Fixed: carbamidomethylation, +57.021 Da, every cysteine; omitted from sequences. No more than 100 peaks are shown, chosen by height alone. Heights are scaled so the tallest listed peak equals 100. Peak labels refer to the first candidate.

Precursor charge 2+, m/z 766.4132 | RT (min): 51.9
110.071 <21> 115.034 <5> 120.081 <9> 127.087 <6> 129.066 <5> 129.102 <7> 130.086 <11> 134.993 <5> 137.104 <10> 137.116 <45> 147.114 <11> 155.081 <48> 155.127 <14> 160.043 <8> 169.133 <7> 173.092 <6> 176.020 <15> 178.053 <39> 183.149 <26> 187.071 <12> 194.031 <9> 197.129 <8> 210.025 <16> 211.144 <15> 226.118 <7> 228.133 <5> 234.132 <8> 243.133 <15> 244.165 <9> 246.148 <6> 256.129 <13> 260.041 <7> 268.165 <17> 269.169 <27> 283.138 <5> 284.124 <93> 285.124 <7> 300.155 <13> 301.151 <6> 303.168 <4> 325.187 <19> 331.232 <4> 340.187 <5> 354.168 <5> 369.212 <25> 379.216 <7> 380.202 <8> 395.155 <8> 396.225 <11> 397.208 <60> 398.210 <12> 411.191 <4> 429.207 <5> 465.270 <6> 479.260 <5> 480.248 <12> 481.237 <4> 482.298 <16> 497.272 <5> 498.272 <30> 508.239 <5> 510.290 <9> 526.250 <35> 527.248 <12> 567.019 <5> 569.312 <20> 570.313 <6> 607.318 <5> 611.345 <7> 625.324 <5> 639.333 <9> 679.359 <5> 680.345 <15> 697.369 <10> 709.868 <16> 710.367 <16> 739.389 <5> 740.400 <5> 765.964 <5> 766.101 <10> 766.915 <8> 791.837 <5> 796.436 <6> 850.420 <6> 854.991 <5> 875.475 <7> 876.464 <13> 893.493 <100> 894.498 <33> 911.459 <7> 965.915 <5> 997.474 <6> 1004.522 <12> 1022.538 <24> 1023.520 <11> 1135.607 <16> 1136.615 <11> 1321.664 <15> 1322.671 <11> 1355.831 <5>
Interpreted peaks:
| m/z | ion |
|---|---|
| 893.493 | y8 |
| 284.124 | internal PGE |
| 397.208 | b4 |
| 137.116 | y1-H2O |
| 526.250 | internal PGELE |
| 894.498 | y8 isotope |
| 498.272 | y4 |
| 269.169 | y2 |
| 183.149 | a2 |
| 369.212 | a4 |
| 1022.538 | y9 |
| 569.312 | y5 |
| 325.187 | internal PVQ |
| 268.165 | b3 |
| 710.367 | y13^2+ isotope |
| 1135.607 | b11 |
| 709.868 | y13^2+ |
| 482.298 | a5 |
| 680.345 | y6-NH3 |
| 211.144 | b2 |
| 1321.664 | y12 |
| 155.127 | y1 |
| 300.155 | internal GEL |
| 876.464 | y8-NH3 |
| 527.248 | internal PGELE isotope |
| 1004.522 | y9-H2O |
| 398.210 | b4 isotope |
| 1322.671 | y12 isotope |
| 396.225 | internal PVQA |
| 1136.615 | b11 isotope |
| 697.369 | y6 |
| 639.333 | b6 |
| 510.290 | b5 |
| 380.202 | y3-NH3 |
| 379.216 | y3-H2O |
| 285.124 | internal PGE isotope |
| 875.475 | y8-H2O |
| 301.151 | internal QAT |
| 570.313 | y5 isotope |
| 796.436 | y7 |
| 429.207 | internal QATQ |
| 679.359 | y6-H2O |
| 283.138 | internal QAT-H2O |
| 340.187 | internal LEP |
| 497.272 | internal PVQAT |
Putative peptide: LPGELEPVQATQNK(+8)
Reliability: 99%
Elemental formula: C60[13C]6H110N16[15N]2O23; Error: -1.0 ppm; Share of listed intensity explained: 64%; Source protein: Eukaryotic translation initiation factor 3 subunit G (EIF3G, O75821); Location: 196-209; Organism: Homo sapiens; Residues whose order the peaks leave open: none

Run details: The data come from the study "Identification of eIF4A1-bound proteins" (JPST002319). Species sampled: Homo sapiens. Conditions of this sample: strain: HEK293; material: cells; extract: streptavidin pulldown; silac mix: light naive cells vs heavy SBP-tagged eIF4A1-expressing cells. The protease here was trypsin. Tandem mass spectra were obtained on Q Exactive.